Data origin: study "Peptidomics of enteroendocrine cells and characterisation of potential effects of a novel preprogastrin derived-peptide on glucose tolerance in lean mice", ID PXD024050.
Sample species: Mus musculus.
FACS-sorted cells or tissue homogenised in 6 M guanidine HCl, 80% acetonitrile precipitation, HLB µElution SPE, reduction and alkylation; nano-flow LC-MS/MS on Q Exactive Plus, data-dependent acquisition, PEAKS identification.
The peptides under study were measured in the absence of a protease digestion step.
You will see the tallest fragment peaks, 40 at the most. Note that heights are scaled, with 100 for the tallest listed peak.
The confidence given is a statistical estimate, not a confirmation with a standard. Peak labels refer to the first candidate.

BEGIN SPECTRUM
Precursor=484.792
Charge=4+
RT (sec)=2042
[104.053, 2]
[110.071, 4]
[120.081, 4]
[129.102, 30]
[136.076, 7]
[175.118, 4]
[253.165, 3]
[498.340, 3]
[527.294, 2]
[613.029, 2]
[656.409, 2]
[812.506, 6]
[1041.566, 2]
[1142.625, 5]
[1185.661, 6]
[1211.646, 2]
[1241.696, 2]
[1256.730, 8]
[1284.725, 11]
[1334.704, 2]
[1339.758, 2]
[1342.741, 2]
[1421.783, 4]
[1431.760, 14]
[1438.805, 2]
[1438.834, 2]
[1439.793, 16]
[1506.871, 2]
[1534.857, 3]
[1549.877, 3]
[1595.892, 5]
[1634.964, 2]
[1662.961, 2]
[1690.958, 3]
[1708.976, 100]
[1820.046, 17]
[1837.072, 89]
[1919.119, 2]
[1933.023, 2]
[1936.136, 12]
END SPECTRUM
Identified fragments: 175.118: y1, 498.340: y4, 656.409: y6, 812.506: y7, 1142.625: y10, 1241.696: y11, 1342.741: y12, 1439.793: y13, 1595.892: y14, 1708.976: y15, 1837.072: y16, 613.029: y16(3+), 1438.805: b13, 1690.958: y15-H2O, 1820.046: y16-NH3, 1421.783: b13-NH3, 1936.136: precursor
Hits:
- VKLRPTVTNDRSAPIIR [tentative]
- VKLRPTVTNDRSAPLIR [tentative]
Leucine and isoleucine cannot be told apart here.
Precursor neutral mass: 1935.139 Da